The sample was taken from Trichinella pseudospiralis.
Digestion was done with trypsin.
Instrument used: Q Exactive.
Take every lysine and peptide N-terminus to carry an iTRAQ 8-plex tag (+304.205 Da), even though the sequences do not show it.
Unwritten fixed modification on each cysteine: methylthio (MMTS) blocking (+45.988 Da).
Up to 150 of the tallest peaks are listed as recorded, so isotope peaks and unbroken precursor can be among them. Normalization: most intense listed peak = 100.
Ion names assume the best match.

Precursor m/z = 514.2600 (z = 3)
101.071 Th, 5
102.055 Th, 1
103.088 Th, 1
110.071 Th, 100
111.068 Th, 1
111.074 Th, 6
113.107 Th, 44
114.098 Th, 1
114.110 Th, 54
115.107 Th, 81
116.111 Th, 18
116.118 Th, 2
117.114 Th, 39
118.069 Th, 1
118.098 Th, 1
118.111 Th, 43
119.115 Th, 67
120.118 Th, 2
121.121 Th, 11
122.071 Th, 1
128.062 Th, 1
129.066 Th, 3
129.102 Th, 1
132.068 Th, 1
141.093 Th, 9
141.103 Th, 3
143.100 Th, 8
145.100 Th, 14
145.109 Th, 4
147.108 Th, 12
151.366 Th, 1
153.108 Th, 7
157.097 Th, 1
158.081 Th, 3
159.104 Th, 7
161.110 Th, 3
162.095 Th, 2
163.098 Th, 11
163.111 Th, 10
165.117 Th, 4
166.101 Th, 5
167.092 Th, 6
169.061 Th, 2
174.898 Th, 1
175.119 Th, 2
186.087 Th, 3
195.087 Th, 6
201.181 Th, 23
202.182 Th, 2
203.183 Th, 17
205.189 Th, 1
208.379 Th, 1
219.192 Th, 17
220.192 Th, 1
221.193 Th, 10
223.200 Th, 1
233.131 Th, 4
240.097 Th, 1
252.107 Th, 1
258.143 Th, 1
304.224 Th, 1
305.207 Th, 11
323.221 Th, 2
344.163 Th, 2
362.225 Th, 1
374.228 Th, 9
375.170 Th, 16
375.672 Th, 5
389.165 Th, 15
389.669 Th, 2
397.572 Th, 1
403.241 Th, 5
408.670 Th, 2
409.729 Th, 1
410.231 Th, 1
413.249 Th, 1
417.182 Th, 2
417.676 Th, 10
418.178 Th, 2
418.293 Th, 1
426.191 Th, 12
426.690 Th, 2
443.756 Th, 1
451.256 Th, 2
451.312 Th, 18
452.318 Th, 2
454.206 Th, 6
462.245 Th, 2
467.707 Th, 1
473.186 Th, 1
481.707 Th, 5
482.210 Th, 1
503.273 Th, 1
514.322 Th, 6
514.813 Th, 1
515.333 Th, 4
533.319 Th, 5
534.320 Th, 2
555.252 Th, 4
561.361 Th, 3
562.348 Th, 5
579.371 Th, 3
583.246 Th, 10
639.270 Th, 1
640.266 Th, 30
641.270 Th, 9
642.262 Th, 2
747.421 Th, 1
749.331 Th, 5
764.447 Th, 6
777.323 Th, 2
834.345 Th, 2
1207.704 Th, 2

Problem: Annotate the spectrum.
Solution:
- y1 +K, 451.312
- y2 +Q, 579.371
- y4 +GQ, 764.447
- y5++ +H, 451.256
- b1 +C, 454.206
- b2 +E, 583.246
- b3 +G, 640.266
- b4 +H, 777.323
- b4++, 389.165
- b5 +G, 834.345
- b5++, 417.676
- b6++ +Q, 481.707
- y2-H2O, 561.361
- y2-NH3, 562.348
- y4-NH3, 747.421
- b5-H2O++, 408.670
- b6-NH3++, 473.186
- a2, 555.252
- a4, 749.331
- int(GH-CO), 167.092
- int(GQ), 186.087
- int(GH), 195.087
- int(GHG), 252.107
- imm(Q), 101.071
- imm(E), 102.055
- imm(H), 110.071
- whole tag, 305.207
- tag reporter, 113.107
- tag reporter, 114.110
- tag reporter, 115.107
- tag reporter, 116.111
- tag reporter, 116.118
- tag reporter, 117.114
- tag reporter, 118.111
- tag reporter, 119.115
- tag reporter, 120.118
- tag reporter, 121.121
- imm(H) 13C, 111.074
- b4++ 13C, 389.669
- b5++ 13C, 418.178
- y1 13C, 452.318
- b6++ 13C, 482.210
- b3 13C, 641.270

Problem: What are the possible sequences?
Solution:
  CEGHGQQK: fairly high

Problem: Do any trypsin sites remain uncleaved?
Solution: No missed sites.